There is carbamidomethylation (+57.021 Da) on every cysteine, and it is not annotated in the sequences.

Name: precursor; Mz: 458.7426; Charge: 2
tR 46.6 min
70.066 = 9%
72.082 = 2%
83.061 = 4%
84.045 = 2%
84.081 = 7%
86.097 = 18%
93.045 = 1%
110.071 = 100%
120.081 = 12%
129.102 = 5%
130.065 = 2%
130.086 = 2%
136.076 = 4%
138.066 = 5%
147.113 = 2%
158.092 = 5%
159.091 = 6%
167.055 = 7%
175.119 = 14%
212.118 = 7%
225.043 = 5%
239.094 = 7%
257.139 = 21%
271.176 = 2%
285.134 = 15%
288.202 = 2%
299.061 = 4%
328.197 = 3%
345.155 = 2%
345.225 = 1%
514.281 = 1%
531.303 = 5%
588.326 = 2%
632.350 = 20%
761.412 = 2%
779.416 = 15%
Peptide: HFTWGLR
Estimated confidence: near certain, 99%
PTMs: none | Theoretical neutral mass: 915.4715 Da | Share of listed intensity explained: 76% | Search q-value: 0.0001
Fragment matches: L/I immonium = 86.097; H immonium = 110.071; F immonium = 120.081; y1-NH3 = 158.092; W immonium = 159.091; y1 = 175.119; a2 = 257.139; y2-NH3 = 271.176; b2 = 285.134; y2 = 288.202; y3-NH3 = 328.197; internal TWG = 345.155; y3 = 345.225; y4-NH3 = 514.281; y4 = 531.303; y5 = 632.350; y6-H2O = 761.412; y6 = 779.416

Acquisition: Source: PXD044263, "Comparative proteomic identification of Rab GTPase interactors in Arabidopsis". Sample from Arabidopsis thaliana. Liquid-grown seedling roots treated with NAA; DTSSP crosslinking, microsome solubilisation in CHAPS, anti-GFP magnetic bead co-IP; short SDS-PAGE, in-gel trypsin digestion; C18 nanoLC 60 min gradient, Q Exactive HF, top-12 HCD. Recorded for this sample: strain: Col-0; material: roots; treatment: naphthyl acetic acid; dose: 5 µM; time: 3 days after treatment (17 days growth); medium: 0.3x Murashige and Skoog, 1% sucrose, liquid; extract: anti-GFP co-immunoprecipitation of crosslinked microsomes. Enzymatic digestion was performed using trypsin.